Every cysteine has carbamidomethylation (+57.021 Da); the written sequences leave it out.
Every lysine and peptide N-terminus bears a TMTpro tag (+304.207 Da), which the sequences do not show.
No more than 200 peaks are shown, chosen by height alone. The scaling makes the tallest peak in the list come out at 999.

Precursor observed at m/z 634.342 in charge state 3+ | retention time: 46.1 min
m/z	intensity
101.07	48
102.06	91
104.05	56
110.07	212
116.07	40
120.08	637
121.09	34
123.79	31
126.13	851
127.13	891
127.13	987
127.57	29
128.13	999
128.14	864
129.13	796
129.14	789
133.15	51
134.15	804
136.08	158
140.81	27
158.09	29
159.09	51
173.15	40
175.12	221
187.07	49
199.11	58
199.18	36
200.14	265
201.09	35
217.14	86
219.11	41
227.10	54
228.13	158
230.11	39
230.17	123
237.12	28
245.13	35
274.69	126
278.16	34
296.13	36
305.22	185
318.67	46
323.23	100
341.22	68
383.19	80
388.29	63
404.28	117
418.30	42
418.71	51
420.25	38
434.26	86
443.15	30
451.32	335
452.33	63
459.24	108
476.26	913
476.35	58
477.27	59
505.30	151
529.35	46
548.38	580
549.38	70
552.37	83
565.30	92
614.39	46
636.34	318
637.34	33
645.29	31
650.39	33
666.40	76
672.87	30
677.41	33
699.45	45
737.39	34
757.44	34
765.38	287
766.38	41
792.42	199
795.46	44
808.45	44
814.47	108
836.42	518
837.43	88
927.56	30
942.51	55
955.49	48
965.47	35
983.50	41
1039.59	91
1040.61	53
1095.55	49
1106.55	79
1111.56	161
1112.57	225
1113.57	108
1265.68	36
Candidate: EAMPEPFEHLLQR (leaning); alternatively EAMEPPFEHLLQR (doubtful)
Two adjacent residues could be the other way round.
Observed mass: 1900.004 Da
Fragment annotation (top candidate): 175.12 = y1+; 529.35 = y4+; 666.40 = y5+; 795.46 = y6+; 942.51 = y7+; 1265.68 = y10+; 434.26 = b1+; 505.30 = b2+; 636.34 = b3+; 1106.55 = b7+; 158.09 = y1-NH3+; 101.07 = imm Q; 102.06 = imm E; 104.05 = imm M; 110.07 = imm H; 120.08 = imm F; 305.22 = intact tag; 126.13 = reporter; 127.13 = reporter; 127.13 = reporter; 128.13 = reporter; 128.14 = reporter; 129.13 = reporter; 129.14 = reporter; 133.15 = reporter; 134.15 = reporter; 121.09 = imm F isotope; 637.34 = b3+ isotope

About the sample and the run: Sample: Mus musculus. Medial prefrontal cortex lysed in SDS buffer with protease inhibitors, reduced with DTT, alkylated with iodoacetamide, acetone precipitated, digested, TMT labelled; LC-MS/MS on Orbitrap Fusion Lumos. The sample: material: medial prefrontal cortex. The proteins had been digested by trypsin. The data come from Orbitrap Fusion Lumos.